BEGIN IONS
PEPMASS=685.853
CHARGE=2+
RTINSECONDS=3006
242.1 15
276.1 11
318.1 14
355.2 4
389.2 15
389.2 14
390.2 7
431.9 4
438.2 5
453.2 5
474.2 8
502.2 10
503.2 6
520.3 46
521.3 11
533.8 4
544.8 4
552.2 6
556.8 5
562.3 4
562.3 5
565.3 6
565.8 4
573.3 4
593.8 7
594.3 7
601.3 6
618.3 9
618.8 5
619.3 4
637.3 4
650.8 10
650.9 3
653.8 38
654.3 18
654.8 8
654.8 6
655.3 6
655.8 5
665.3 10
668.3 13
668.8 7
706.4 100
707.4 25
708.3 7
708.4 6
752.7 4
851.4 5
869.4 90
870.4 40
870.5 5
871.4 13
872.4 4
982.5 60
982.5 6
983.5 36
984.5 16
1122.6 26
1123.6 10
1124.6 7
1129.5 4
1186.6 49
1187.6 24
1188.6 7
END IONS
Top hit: AIGM[Oxidation]LYWMLTR
Match probability: 0.99
Also possible: none close
Calculated monoisotopic mass: 1369.6886 Da; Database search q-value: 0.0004; Protein match: Small ribosomal subunit protein uS2 (A0A7L5NSZ5); Position in protein: 170-180; Precursor neutral mass: 1369.691 Da; Order not shown by the fragments: M8-L9, T10-R11
Ion assignments:
b3: 242.1
y2: 276.1
b4 or y3: 389.2
a5: 474.2
b5: 502.2
y4: 520.3
y4 isotope: 521.3
y8(2+): 565.3
y9(2+): 593.8
a6: 637.3
y10(2+): 650.8
b6: 665.3
y5: 706.4
y5 isotope: 707.4
y6: 869.4
y6 isotope: 870.4
y7: 982.5
y8: 1129.5
y9: 1186.6
y9 isotope: 1187.6

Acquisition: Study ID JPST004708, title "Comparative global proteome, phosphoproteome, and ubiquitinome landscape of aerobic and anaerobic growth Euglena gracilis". The sample is from Euglena gracilis. Proteins were digested with trypsin. Fragment m/z values are accurate only to about 0.5.